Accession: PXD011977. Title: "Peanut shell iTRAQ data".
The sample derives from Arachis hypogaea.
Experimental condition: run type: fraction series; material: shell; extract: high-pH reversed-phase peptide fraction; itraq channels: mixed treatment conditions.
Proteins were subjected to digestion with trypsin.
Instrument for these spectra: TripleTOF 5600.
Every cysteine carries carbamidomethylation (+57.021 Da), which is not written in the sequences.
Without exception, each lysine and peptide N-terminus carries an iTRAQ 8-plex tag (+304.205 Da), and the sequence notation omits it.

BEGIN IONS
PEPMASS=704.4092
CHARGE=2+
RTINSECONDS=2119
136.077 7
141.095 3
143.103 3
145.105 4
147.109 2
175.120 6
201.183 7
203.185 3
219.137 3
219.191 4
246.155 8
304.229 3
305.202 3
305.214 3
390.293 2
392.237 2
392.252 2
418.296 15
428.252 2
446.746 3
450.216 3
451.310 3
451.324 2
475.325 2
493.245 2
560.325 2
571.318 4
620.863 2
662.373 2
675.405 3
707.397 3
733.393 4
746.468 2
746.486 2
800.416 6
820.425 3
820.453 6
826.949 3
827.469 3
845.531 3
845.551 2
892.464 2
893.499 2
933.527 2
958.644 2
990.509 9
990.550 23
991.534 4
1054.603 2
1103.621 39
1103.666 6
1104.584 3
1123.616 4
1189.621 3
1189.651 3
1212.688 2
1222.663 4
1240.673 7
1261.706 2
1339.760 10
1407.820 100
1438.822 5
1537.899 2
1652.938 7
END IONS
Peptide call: LGLSAVIMGSR (prob. 99%)
Mods: only the fixed ones
Monoisotopic mass: 1406.8222 Da
Mass error: -13.0 ppm
Cleavages seen: 8 of 10
Precursor neutral mass: 1406.804 Da
Order taken from the database: M8-S10
Interpreted peaks:
175.120,y1
305.214,whole tag
418.296,b1
450.216,y4
475.325,b2
662.373,y6
733.393,y7
746.468,b5
820.425,y8
845.531,b6
933.527,y9
990.550,y10